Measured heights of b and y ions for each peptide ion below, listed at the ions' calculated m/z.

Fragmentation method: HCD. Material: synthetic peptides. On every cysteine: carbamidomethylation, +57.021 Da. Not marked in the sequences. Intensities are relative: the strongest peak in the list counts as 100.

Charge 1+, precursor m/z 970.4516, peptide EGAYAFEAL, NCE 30
- 132.102 : 11 y1+
- 187.071 : 15 b2+
- 203.139 : 15 y2+
- 258.108 : 100 b3+
- 332.182 : 5 y3+
- 421.172 : 38 b4+
- 479.250 : 16 y4+
- 492.209 : 56 b5+
- 639.277 : 26 b6+
- 768.320 : 9 b7+
- 839.357 : 11 b8+

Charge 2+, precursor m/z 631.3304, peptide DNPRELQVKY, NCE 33
- 182.081 : 9 y1+
- 230.077 : 11 b2+
- 310.176 : 45 y2+
- 363.182 : 2 b6++
- 409.245 : 7 y3+
- 427.212 : 10 b7++
- 476.746 : 2 b8++
- 483.231 : 3 b4+
- 516.795 : 6 y8++
- 537.303 : 1 y4+
- 540.793 : 1 b9++
- 573.817 : 10 y9++
- 612.274 : 8 b5+
- 725.358 : 25 b6+
- 853.416 : 100 b7+
- 952.485 : 90 b8+
- 1032.584 : 5 y8+
- 1080.580 : 5 b9+

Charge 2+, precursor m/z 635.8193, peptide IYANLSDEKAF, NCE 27
- 166.086 : 14 y1+
- 237.123 : 8 y2+
- 277.155 : 62 b2+
- 348.192 : 16 b3+
- 365.218 : 11 y3+
- 462.235 : 20 b4+
- 494.261 : 11 y4+
- 497.746 : 1 y9++
- 553.280 : 4 b10++
- 575.319 : 10 b5+
- 579.277 : 6 y10++
- 609.288 : 10 y5+
- 696.320 : 52 y6+
- 777.378 : 2 b7+
- 809.404 : 19 y7+
- 906.420 : 6 b8+
- 923.447 : 34 y8+
- 994.484 : 100 y9+
- 1034.515 : 3 b9+
- 1105.552 : 7 b10+
- 1157.547 : 24 y10+

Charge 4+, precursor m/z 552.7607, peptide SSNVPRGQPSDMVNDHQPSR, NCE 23
- 175.071 : 10 b2+
- 289.114 : 8 b3+
- 359.204 : 2 y3+
- 388.183 : 10 b4+
- 413.712 : 3 b8++
- 461.542 : 8 y12+++
- 487.262 : 1 y4+
- 542.254 : 3 y9++
- 575.269 : 2 y15+++
- 599.767 : 4 y10++
- 607.620 : 100 y16+++
- 640.643 : 18 y17+++
- 643.283 : 2 y11++
- 678.657 : 60 y18+++
- 691.810 : 13 y12++
- 707.668 : 6 y19+++
- 826.417 : 3 b8+